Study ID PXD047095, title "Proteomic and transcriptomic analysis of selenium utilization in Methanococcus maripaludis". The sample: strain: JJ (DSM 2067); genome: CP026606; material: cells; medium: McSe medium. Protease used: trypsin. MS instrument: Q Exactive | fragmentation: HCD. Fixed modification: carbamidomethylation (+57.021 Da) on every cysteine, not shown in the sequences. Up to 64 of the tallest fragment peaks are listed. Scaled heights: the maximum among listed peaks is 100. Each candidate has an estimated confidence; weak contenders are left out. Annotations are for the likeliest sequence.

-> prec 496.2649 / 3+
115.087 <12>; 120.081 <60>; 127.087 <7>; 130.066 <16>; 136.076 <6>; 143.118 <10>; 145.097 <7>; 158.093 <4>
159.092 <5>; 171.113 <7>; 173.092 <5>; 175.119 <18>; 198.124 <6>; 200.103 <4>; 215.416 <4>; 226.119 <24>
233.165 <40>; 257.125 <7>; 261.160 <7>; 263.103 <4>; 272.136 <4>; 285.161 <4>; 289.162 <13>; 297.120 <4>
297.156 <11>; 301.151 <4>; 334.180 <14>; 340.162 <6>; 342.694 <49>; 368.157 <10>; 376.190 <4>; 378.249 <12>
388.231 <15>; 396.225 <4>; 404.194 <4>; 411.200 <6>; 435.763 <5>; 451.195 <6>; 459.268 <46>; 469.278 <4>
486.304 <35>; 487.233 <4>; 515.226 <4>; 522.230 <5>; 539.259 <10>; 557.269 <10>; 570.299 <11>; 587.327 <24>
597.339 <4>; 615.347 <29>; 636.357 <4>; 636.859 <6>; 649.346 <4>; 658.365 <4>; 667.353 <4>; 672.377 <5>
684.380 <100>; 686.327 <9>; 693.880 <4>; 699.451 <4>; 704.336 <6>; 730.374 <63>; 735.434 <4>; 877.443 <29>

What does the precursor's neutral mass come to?
The expression (m/z − 1.00728) × 3 evaluates to 1485.773 Da.

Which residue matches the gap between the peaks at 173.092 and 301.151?
The gap comes to 128.059. The residue that fits is glutamine (Q), residue mass 128.059.

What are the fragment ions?
175.119 (y_1), 289.162 (y_3), 388.231 (y_4), 459.268 (y_5), 587.327 (y_6), 684.380 (y_7), 342.694 (y_7^2+), 173.092 (b_2), 301.151 (b_3), 557.269 (b_7), 704.336 (b_8), 158.093 (y_1-NH3), 272.136 (y_3-NH3), 570.299 (y_6-NH3), 667.353 (y_7-NH3), 334.180 (y_7-NH3^2+), 340.162 (b_4-H2O), 411.200 (b_5-H2O), 539.259 (b_7-H2O), 686.327 (b_8-H2O), 145.097 (a_2), 143.118 (AV-CO internal), 171.113 (AV internal), 198.124 (PQ-CO internal), 200.103 (AQ internal), 226.119 (PQ internal), 257.125 (AQG internal), 297.156 (PQA internal), 396.225 (VPQA internal), 120.081 (immonium F)

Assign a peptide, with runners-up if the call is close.
TAQGAGAFVPQAVGGR - firm, 99%

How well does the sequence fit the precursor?
Since the calculated m/z is 496.2636, the error works out to +2.7 ppm.

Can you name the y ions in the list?
y1, y3, y4, y5, y6 and y7.

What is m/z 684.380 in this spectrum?
The m/z 684.380 peak is y_7, meaning the last 7 residues (PQAVGGR), charge 1+.